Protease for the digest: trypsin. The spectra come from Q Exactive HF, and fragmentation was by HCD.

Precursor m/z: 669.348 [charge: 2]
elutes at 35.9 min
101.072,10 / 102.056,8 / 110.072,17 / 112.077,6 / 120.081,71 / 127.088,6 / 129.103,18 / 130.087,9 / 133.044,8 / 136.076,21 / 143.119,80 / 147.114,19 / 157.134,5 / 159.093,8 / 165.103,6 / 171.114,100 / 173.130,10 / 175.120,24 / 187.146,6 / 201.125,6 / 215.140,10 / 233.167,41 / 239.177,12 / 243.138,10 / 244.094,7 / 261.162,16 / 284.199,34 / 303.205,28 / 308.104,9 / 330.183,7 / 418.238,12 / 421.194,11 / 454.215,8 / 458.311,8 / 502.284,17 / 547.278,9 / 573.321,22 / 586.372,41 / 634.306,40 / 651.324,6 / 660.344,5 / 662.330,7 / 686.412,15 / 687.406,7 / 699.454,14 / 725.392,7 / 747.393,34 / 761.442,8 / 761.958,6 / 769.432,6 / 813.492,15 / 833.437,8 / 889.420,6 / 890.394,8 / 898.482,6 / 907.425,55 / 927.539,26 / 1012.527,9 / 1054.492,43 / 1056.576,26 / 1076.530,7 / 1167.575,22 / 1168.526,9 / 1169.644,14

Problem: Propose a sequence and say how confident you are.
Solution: AVLFC[Carbamidomethyl]LSEDK[Formyl]K, probability 90%

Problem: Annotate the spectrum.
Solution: 147.114 [y_1]; 303.205 [y_2]; 547.278 [y_4]; 634.306 [y_5]; 747.393 [y_6]; 907.425 [y_7]; 454.215 [y_7^2]; 1054.492 [y_8]; 1167.575 [y_9]; 171.114 [b_2]; 284.199 [b_3]; 129.103 [y_1-18]; 130.087 [y_1-17]; 889.420 [y_7-18]; 890.394 [y_7-17]; 143.119 [a_2]; 660.344 [precursor-18^2]; 173.130 [internal LS-28]; 201.125 [internal LS]; 233.167 [internal LF-28]; 261.162 [internal LF]; 421.194 [internal LFC[Carbamidomethyl]]; 102.056 [Imm-E]; 120.081 [Imm-F]; 133.044 [Imm-C(cam)]